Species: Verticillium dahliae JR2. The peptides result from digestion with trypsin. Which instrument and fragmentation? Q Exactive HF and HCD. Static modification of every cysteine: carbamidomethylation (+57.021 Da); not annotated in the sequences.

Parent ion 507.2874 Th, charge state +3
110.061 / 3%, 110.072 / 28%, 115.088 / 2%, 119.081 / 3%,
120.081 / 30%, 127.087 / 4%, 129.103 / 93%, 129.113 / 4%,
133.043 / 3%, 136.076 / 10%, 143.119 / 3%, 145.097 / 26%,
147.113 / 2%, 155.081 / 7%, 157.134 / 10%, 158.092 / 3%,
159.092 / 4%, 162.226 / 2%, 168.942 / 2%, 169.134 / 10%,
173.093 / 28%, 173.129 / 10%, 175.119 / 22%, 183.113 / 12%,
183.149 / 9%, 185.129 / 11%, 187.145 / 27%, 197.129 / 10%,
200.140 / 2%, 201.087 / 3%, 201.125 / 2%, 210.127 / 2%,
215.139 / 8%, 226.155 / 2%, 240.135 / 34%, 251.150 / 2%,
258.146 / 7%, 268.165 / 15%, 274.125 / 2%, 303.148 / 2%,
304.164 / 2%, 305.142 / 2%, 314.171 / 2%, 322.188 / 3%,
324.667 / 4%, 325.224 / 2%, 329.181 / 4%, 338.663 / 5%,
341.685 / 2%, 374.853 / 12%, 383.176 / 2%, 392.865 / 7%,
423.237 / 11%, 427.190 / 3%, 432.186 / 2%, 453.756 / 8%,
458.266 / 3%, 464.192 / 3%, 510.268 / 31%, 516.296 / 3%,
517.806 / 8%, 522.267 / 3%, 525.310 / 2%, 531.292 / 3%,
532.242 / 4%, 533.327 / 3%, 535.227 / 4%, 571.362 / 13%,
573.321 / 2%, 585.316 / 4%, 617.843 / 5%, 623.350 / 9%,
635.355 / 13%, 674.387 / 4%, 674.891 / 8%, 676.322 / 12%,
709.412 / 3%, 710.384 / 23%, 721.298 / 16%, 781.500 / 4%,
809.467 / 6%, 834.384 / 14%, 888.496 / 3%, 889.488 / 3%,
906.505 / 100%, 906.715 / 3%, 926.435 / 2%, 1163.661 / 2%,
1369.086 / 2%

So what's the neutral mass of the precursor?
1518.840 Da, i.e. (m/z − 1.00728) × 3.

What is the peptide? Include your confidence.
ATLAEKPVSLSTFR
Confidence: very high, 99%

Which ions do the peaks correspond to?
120.081: Imm-F; 129.113: Imm-R; 145.097: a2; 155.081: b2-H2O; 157.134: internal LA-CO; 158.092: y1-NH3; 169.134: internal PV-CO; 173.093: b2; 173.129: internal SL-CO; 175.119: y1; 183.113: internal SL-H2O; 185.129: internal LA; 187.145: internal TL-CO; 197.129: internal PV; 201.087: internal AE; 201.125: internal SL; 215.139: internal TL; 226.155: internal KP; 240.135: internal EK-H2O; 258.146: internal EK; 268.165: b3-H2O; 314.171: internal LAE; 322.188: y2; 325.224: internal KPV; 329.181: internal AEK; 423.237: y3; 453.756: y8^2; 510.268: y4; 517.806: y9^2; 573.321: y10-H2O^2; 617.843: y11^2; 623.350: y5; 674.387: y12^2; 710.384: y6; 888.496: y8-H2O; 906.505: y8